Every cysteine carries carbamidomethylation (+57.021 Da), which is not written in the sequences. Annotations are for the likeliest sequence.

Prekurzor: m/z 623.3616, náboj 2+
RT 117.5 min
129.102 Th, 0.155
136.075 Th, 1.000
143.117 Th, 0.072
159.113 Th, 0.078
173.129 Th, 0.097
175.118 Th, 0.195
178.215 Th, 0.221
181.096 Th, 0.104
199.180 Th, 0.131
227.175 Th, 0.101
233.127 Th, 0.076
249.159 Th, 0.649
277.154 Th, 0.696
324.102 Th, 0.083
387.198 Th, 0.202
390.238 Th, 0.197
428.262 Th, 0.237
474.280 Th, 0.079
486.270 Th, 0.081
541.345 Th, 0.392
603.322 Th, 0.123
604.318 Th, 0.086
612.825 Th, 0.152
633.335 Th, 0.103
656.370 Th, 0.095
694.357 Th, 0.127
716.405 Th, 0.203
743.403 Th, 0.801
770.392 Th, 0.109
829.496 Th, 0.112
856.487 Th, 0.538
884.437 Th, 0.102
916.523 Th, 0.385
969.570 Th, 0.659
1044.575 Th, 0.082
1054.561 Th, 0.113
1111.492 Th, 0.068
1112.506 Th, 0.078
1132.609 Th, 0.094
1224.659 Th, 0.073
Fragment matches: y1 +R (175.118), y4 +PGV (428.262), y5 +L (541.345), y6 +D (656.370), y7 +S (743.403), y8 +L (856.487), y9 +L (969.570), b2 +YL (277.154), b3 +L (390.238), a2 (249.159), int LL-CO (199.180), int LL (227.175), immonium Y (136.075)
Hits: {"YLLLSDLPGVR": "99%"}
Modifications: none | Elemental formula: C58H96N14O16 | Calculated monoisotopic mass: 1244.7129 Da | Bonds covered: 7 of 10 | From protein: ATP synthase subunit s, mitochondrial (DMAC2L, Q99766) | Location: 167-177 | Precursor neutral mass: 1244.709 Da
Further peaks fit a co-eluting peptide: YCGKPYTYAYGLGLNHFVPDR [z=4] - b2 (324.102), y3 (387.198), y4 (486.270), y5 (633.335), y6 (770.392), y7 (884.437)

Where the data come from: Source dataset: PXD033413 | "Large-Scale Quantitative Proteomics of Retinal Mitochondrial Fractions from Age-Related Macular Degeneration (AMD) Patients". The sample derives from Homo sapiens. Recorded for this sample: material: retinal pigment epithelium, organelle-enriched fraction; clinical group: no AMD (Minnesota Grading System stage 1). The peptides come from proteins digested with trypsin. Spectrometer: Orbitrap Fusion Lumos.